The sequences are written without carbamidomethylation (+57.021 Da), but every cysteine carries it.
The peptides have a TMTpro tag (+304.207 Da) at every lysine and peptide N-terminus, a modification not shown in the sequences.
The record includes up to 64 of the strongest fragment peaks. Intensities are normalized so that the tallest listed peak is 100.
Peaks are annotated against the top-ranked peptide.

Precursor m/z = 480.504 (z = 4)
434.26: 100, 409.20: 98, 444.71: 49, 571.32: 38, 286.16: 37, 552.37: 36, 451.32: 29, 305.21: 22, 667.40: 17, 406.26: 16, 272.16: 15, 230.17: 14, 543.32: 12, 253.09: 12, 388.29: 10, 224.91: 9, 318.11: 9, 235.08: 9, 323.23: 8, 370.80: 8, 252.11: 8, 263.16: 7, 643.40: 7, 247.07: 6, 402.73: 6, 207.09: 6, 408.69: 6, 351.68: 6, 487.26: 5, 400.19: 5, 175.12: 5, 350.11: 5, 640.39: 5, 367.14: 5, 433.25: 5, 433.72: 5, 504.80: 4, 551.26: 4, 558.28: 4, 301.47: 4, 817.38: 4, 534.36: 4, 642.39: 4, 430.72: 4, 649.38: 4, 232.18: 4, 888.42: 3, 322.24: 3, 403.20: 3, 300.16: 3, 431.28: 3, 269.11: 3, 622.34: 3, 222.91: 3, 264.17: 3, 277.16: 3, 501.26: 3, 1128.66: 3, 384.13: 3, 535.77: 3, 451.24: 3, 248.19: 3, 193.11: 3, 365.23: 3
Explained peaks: 451.32 -> y1, 552.37 -> y2, 667.40 -> y3, 402.73 -> y4²⁺, 434.26 -> b1, 571.32 -> b2, 286.16 -> b2²⁺, 351.68 -> b3²⁺, 817.38 -> b4, 409.20 -> b4²⁺, 888.42 -> b5, 444.71 -> b5²⁺, 501.26 -> b6²⁺, 558.28 -> b7²⁺, 534.36 -> y2-H2O, 649.38 -> y3-H2O, 451.24 -> y5-NH3²⁺, 277.16 -> b2-H2O²⁺, 400.19 -> b4-H2O²⁺, 406.26 -> a1, 543.32 -> a2, 247.07 -> int. MD, 252.11 -> int. NH, 253.09 -> int. HD, 269.11 -> int. HM, 300.16 -> int. DAI, 318.11 -> int. MDA, 367.14 -> int. NHD, 384.13 -> int. HMD, 305.21 -> whole tag
Top candidate: EHMDAINHDTK (prob. 0.99)
Modified residues: only the fixed ones; Calculated monoisotopic mass: 1917.9864 Da; Matched intensity: 75%; Backbone bonds with an ion: 10 of 10; From protein: Structural maintenance of chromosomes protein 3 (Smc3, Q9CW03); Protein positions: 910-920; Taxon: Mus musculus; Precursor neutral mass: 1917.987 Da; Residues whose order the peaks leave open: none

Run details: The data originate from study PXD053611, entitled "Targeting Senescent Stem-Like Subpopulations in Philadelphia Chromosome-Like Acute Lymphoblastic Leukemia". The sample derives from Mus musculus. Recorded for this sample: run type: fraction series; material: leukemia cells from xenograft; health: CRLF2-rearranged Ph-like B-cell acute lymphoblastic leukemia; treatment: ruxolitinib in vivo; extract: TiO2 phosphopeptide enrichment; mixed channels: ruxolitinib 0, 3, 7, 28, 56 days in two xenograft models; fraction: 19. The peptides result from digestion with trypsin. Instrument: Q Exactive HF; fragmentation: HCD.